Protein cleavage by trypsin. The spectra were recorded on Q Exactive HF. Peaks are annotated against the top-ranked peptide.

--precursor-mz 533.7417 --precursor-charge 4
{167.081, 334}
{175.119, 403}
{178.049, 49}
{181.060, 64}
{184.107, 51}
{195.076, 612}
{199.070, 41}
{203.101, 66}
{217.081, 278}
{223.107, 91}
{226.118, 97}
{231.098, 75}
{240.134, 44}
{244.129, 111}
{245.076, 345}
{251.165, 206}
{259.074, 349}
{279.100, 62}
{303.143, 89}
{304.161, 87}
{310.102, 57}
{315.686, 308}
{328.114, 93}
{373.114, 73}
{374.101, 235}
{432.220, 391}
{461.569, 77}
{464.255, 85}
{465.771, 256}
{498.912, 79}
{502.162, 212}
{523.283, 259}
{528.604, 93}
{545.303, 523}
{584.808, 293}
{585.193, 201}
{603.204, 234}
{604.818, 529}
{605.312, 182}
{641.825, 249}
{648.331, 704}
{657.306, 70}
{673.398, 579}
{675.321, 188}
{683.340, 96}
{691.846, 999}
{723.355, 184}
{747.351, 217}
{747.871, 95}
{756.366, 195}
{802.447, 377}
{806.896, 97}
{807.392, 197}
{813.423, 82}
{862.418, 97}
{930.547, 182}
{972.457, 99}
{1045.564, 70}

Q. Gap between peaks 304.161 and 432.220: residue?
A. Between the peaks lies a gap of 128.059, matching glutamine (Q), for which the residue mass is 128.059.

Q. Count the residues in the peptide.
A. It contains 17 residues.

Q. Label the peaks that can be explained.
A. 691.846 [y11++], 648.331 [y10++], 673.398 [y5+], 604.818 [y9++], 545.303 [y4+], 175.119 [y1+], 432.220 [y3+], 802.447 [y6+], 259.074 [b2-NH3+], 217.081 [internal TD], 523.283 [y8++], 465.771 [y7++], 930.547 [y7+], 244.129 [internal DK], 683.340 [y11-NH3++], 304.161 [y2+], 461.569 [y11+++], 231.098 [internal ET], 1045.564 [y8+], 203.101 [internal ET-CO], 199.070 [internal TD-H2O]

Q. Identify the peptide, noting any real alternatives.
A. QM[Oxidation]EETDSSYDKEKLQER
ID confidence: 0.99

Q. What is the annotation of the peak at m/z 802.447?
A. mz=802.447; ion=y6+; description=the last 6 residues (EKLQER), charge 1+

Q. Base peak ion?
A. m/z 691.846 corresponds to y11++, i.e. the last 11 residues (SSYDKEKLQER), charge 2+.